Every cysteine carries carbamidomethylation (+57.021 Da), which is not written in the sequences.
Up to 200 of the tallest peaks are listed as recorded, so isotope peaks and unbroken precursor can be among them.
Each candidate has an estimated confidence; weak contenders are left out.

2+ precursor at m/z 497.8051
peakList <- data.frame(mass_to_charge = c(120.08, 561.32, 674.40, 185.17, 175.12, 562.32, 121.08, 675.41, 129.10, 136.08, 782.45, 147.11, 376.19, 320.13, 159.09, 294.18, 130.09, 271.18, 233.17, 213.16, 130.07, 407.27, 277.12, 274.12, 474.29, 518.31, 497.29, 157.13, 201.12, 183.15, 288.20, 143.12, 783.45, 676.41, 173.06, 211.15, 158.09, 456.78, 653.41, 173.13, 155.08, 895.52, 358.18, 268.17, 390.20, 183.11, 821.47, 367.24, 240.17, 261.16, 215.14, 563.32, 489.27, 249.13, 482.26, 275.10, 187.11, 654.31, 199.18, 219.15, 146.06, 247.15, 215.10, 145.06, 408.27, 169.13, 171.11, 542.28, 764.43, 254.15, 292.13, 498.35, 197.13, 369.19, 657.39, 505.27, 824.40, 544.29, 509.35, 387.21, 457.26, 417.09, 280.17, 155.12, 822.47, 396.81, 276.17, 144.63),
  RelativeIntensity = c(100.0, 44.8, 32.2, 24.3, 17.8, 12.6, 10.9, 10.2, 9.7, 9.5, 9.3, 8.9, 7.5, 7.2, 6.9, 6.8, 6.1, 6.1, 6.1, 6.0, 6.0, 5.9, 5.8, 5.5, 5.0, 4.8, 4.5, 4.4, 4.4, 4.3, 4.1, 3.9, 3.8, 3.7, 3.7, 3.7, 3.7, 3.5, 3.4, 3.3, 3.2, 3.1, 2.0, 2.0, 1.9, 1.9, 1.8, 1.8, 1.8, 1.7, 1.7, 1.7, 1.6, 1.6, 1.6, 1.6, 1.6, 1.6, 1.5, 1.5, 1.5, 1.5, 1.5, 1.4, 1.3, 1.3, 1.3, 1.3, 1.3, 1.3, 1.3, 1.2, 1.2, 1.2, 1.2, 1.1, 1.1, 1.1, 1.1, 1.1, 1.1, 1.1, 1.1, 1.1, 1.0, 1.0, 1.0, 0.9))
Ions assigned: 147.11 (y1 +K), 294.18 (y2 +F), 407.27 (y3 +L), 653.41 (y5 +FV), 782.45 (y6 +E), 895.52 (y7 +I), 213.16 (b2 +VI), 489.27 (b4 +EF), 129.10 (y1-H2O), 130.09 (y1-NH3), 276.17 (y2-H2O), 764.43 (y6-H2O), 185.17 (a2), 358.18 (int(EFV-H2O)), 376.19 (int(EFV)), 390.20 (int(IEF)), 120.08 (F immonium), 121.08 (F immonium M+1), 783.45 (y6 M+1)
Candidates:
1) VIEFVLFK - 99%
Theoretical neutral mass: 993.5899 Da; Precursor mass error: +5.8 ppm; Intensity explained: 43%; Bonds covered: 7 of 7; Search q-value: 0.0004; Measured neutral mass: 993.596 Da; Order not shown by the fragments: none

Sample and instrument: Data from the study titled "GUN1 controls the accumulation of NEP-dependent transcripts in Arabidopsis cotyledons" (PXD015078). The origin of the sample is Arabidopsis thaliana. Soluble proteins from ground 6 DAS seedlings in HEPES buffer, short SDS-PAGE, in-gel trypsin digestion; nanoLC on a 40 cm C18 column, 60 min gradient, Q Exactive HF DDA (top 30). Enzymatic digestion was performed using trypsin.